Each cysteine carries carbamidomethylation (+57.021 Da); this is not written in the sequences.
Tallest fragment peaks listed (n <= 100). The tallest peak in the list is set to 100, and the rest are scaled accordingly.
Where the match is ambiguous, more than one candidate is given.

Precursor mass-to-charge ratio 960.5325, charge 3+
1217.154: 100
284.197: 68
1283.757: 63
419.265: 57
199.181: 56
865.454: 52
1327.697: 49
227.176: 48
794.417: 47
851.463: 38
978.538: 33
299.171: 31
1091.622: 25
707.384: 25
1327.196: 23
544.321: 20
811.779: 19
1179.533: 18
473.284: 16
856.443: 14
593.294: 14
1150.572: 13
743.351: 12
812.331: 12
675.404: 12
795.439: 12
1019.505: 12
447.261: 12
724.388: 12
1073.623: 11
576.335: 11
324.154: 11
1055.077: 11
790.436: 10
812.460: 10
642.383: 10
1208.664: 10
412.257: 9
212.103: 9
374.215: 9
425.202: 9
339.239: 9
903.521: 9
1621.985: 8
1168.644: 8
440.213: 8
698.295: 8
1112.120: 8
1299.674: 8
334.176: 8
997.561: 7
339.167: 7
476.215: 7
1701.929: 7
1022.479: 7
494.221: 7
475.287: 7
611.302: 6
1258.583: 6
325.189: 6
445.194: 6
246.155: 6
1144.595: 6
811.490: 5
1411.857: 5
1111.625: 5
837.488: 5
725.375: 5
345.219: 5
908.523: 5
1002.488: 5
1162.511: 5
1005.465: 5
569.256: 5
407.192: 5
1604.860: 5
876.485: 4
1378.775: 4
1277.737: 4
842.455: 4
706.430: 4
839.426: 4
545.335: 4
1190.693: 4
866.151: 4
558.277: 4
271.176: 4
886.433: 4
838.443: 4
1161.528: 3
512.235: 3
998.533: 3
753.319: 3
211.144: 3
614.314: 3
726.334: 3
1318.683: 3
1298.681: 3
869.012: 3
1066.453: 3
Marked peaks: y22++ 1217.154, b3 284.197, y12 1283.757, a4 419.265, a2 199.181, y24++ isotope 1327.697, b2 227.176, y24++ 1327.196, b5 544.321, y6 675.404, b4 447.261, y10 1073.623, y5 576.335, y19++ 1055.077, y7 790.436, y12++ 642.383, y22-NH3++ 1208.664, int. PN 212.103, int. PLK 339.239, y8 903.521, y15 1621.985, y21++ 1168.644, int. PNLD 440.213, int. PNLDEE 698.295, y20++ isotope 1112.120, int. LGY 334.176, y18++ 997.561, y4 475.287, b11 1258.583, int. PNL 325.189, y15++ 811.490, y13 1411.857, y20++ 1111.625, int. PNLDE 569.256, y13++ 706.430, b15-H2O++ 838.443, int. PL 211.144, y24-NH3++ 1318.683, y23++ 1298.681
Rank 1: LLGYPNLDEENPLKPLGILDVTTNIK, probability 99%
Modified residues: none
Elemental formula: C131H215N31O41
Error: +2.3 ppm
Share of listed intensity explained: 53%
Source protein: Glucose-methanol-choline oxidoreductase N-terminal domain-containing protein (PSYICH_LOCUS9199, A0A9P0CQW4)
Protein positions: 220-245
Organism: Psylliodes chrysocephalus
Measured neutral mass: 2878.576 Da
Another precursor seems to contribute: NAILSDEIYCPPETSVLLASYAVQAR, charge 3, m/z 960.81; its peaks: y2 246.155, b3 299.171, y3 374.215, b4 412.257, y4 473.284, b6 614.314, y6 707.384, y7 794.417, b8 856.443, y8 865.454, y9 978.538, b9 1019.505, y10 1091.622, b10 1179.533, y11 1190.693, y13 1378.775, y15 1604.860

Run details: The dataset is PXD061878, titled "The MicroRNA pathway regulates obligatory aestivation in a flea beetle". Sample organism: Psylliodes chrysocephalus. Experimental condition: material: whole body, adult females (pool of 4). Proteolysis: trypsin. The mass spectrometer used was Q Exactive, with HCD as the fragmentation method.